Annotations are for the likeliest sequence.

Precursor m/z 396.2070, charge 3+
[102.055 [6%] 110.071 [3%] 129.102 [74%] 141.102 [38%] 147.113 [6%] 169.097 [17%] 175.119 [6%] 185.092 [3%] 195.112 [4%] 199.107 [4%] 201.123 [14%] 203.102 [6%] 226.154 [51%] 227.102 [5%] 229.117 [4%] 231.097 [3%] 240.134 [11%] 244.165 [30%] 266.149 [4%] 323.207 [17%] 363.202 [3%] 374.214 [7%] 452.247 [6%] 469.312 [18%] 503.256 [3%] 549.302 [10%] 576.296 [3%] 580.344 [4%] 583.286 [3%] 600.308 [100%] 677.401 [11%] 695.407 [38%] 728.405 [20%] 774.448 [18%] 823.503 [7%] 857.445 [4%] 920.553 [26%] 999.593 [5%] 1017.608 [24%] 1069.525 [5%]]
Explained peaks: 175.119 [y1 +R] | 374.214 [y3 +QA] | 503.256 [y4 +E] | 600.308 [y5 +P] | 728.405 [y6 +K] | 857.445 [y7 +E] | 229.117 [b2 +VE] | 583.286 [y5-NH3] | 1069.525 [y9-H2O] | 201.123 [a2] | 102.055 [immonium E]
Suggested sequence: VETEKPEQAR
Estimated confidence: 99%
Competing matches: -
Molecular formula: C49H83N15O19; Precursor error: +0.2 ppm; Matched intensity: 28%; Neutral mass: 1185.599 Da; Residues the ladder does not order: V1-E2, Q8-A9

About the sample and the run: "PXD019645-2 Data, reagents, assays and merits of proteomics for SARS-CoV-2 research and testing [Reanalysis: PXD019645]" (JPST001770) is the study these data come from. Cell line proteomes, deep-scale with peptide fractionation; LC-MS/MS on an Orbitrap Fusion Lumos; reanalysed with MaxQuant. Peptides were generated by digestion with trypsin. Spectra were acquired on Orbitrap Fusion Lumos.